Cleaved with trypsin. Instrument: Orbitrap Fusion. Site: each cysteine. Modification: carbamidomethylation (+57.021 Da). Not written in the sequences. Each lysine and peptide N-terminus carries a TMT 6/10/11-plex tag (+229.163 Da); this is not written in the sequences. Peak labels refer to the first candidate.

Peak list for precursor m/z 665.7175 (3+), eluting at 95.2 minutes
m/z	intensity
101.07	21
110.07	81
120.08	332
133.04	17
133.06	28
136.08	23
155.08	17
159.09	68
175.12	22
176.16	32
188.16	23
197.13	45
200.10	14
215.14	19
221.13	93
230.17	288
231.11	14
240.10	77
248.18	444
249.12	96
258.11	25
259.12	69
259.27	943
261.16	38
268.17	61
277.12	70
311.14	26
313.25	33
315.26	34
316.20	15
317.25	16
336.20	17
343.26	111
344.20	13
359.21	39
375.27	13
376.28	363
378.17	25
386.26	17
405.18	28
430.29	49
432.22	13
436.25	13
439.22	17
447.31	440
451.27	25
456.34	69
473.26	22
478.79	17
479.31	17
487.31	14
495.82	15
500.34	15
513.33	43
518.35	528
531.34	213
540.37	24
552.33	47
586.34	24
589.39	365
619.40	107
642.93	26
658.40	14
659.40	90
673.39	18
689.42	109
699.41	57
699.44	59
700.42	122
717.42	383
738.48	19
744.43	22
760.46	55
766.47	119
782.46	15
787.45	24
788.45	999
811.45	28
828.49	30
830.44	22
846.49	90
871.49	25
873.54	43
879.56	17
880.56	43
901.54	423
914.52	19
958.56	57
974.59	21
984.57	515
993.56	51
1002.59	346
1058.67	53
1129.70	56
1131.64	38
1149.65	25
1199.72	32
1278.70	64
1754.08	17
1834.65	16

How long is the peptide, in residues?
It contains 14 residues.

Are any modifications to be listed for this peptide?
Negative.

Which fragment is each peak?
376.28 [y1+], 447.31 [y2+], 518.35 [y3+], 589.39 [y4+], 846.49 [y6+], 993.56 [y7+], 343.26 [b1+], 430.29 [b2+], 531.34 [b3+], 717.42 [b4+], 788.45 [b5+], 901.54 [b6+], 1002.59 [b7+], 1149.65 [b8+], 1278.70 [b9+], 500.34 [y3-H2O+], 700.42 [y5-NH3+], 828.49 [y6-H2O+], 513.33 [b3-H2O+], 984.57 [b7-H2O+], 1131.64 [b8-H2O+], 315.26 [a1+], 689.42 [a4+], 760.46 [a5+], 873.54 [a6+], 974.59 [a7+], 197.13 [int LT-H2O], 200.10 [int QA], 215.14 [int LT], 221.13 [int TF-CO], 231.11 [int TF-H2O], 240.10 [int EQ-H2O], 249.12 [int TF], 258.11 [int EQ], 277.12 [int FE], 378.17 [int TFE], 405.18 [int FEQ], 101.07 [Q immonium], 120.08 [F immonium], 159.09 [W immonium], 230.17 [tag ion]

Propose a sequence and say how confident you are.
LSTWALTFEQAAAK
Certainty: secure